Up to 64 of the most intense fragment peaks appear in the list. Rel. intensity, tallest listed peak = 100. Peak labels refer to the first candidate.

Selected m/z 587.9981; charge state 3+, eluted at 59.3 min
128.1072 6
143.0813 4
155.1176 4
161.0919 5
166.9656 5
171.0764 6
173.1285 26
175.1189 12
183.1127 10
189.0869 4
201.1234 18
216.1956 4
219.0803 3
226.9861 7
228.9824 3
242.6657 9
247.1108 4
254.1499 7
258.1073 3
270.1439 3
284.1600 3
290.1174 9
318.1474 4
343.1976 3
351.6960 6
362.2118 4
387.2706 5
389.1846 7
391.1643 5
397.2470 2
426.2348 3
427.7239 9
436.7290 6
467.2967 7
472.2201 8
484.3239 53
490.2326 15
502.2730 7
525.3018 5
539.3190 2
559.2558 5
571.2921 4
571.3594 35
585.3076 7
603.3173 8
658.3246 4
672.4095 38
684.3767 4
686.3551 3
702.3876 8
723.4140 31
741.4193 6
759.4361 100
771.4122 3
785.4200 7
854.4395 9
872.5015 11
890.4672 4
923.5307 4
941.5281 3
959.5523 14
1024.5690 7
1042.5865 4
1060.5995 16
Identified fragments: y1 = 175.12 | y3 = 387.27 | y4 = 484.32 | y4++ = 242.67 | y5 = 571.36 | y6 = 672.41 | y7 = 759.44 | y9 = 959.55 | y10 = 1060.60 | b2 = 201.12 | b4 = 343.20 | b5 = 490.23 | b7 = 702.39 | b9 = 890.47 | y4-NH3 = 467.30 | y7-H2O = 741.42 | y10-H2O = 1042.59 | b2-H2O = 183.11 | b3-H2O = 254.15 | b5-CH4SO = 426.23 | b5-H2O = 472.22 | b6-CH4SO = 525.30 | b6-H2O = 571.29 | b7-H2O = 684.38 | b8-H2O = 785.42 | a2 = 173.13 | AA internal = 143.08 | TS-CO internal = 161.09 | TS-H2O internal = 171.08 | TS internal = 189.09 | AM[+15.9949] internal = 219.08 | M[+15.9949]V internal = 247.11 | AAM[+15.9949] internal = 290.12 | AM[+15.9949]V internal = 318.15 | AAM[+15.9949]V internal = 389.18 | TAAM[+15.9949] internal = 391.16 | SPLV internal = 397.25
Suggested sequence: VTAAM[+15.9949]VLTSLSTSPLVR 99%
Modified residues: oxidation on M5
Molecular formula: C76H136N20O25S
Monoisotopic mass: 1760.9706 Da
Mass error: +1.0 ppm
Matched intensity: 74%
Protein match: Zinc finger protein 704 (ZNF704, Q6ZNC4)
Precursor neutral mass: 1760.972 Da
Order not fixed by the main ion series: V1-T2, V6-L7, L15-V16

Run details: In terms of species, the sample is from Homo sapiens. Proteins were proteolysed with trypsin. These are HCD spectra.